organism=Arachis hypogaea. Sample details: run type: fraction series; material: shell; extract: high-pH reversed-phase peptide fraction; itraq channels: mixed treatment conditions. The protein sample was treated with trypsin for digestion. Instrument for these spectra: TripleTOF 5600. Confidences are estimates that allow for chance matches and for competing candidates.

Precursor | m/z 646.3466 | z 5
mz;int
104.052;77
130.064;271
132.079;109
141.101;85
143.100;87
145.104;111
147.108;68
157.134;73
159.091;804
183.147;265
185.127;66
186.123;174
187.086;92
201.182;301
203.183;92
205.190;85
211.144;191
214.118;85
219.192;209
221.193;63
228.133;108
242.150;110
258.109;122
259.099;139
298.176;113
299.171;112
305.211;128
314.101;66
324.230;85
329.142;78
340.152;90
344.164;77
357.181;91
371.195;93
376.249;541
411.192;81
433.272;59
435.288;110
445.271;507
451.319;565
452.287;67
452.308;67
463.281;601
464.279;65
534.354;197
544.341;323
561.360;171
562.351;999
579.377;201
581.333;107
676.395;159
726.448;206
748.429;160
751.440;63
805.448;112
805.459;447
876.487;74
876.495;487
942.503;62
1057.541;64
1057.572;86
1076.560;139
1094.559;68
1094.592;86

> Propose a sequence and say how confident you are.
[iTRAQ8plex]-ASVWGAMSPIIQEVALNVDSEFQK[iTRAQ8plex] (confident)

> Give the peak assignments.
y1 451.319; y2 579.377; y3 726.448; y6 1057.541; b1 376.249; b2 463.281; b3 562.351; b4 748.429; b5 805.448; b6 876.487; b8 1094.559; b2-H2O 445.271; b3-H2O 544.341; b8-H2O 1076.560; a2 435.288; a3 534.354; int. AL-CO 157.134; int. PI-CO 183.147; int. AL 185.127; int. NV-CO 186.123; int. PI 211.144; int. NV 214.118; int. LN 228.133; int. IQ 242.150; int. QE 258.109; int. SPI 298.176; int. ALN 299.171; int. PII 324.230; int. IQE 371.195; int. PIIQ 452.287; int. PIIQE 581.333; immonium M 104.052; immonium W 159.091; intact tag 305.211